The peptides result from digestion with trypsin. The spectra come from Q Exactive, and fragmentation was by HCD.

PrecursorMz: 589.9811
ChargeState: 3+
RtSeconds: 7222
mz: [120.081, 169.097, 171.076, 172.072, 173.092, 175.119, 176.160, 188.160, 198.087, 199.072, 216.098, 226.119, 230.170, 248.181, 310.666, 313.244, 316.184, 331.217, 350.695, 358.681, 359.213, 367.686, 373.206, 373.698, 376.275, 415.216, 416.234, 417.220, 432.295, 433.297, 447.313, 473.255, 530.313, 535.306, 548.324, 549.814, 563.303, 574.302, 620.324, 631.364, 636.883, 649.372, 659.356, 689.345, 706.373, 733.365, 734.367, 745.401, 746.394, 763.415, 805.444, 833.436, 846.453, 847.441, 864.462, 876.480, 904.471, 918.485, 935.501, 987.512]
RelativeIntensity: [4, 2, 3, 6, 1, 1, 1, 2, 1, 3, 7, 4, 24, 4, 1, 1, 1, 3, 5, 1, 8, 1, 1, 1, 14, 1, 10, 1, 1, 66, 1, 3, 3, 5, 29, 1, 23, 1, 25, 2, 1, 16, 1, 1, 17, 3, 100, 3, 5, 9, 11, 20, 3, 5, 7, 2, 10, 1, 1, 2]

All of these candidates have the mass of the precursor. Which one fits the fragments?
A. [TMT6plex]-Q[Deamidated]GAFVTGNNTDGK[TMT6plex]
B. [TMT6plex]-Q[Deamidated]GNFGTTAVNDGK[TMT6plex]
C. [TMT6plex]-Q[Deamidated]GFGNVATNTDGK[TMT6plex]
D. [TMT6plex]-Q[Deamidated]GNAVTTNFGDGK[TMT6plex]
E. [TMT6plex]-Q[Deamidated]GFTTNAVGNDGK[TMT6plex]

C
Matched b and y ions per candidate: 7 for A, 6 for B, 14 for C, 5 for D and 6 for E.

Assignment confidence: 99%
Ions assigned:
imm. F: 120.081
internal GN: 172.072
internal AT: 173.092
internal TN-18: 198.087
internal TN: 216.098
cleaved tag: 230.170
y4-18^2+: 316.184
a1: 331.217
b1: 359.213
y5-18^2+: 373.206
y5-17^2+: 373.698
y1: 376.275
b2: 416.234
y2: 433.297
y3-18: 530.313
a3: 535.306
y3: 548.324
b3: 563.303
b4: 620.324
y4-18: 631.364
y4: 649.372
a5: 706.373
b5: 734.367
y5-18: 745.401
y5-17: 746.394
y5: 763.415
a6: 805.444
b6: 833.436
y6-18: 846.453
y6-17: 847.441
y6: 864.462
a7: 876.480
b7: 904.471
y7: 935.501
b8-18: 987.512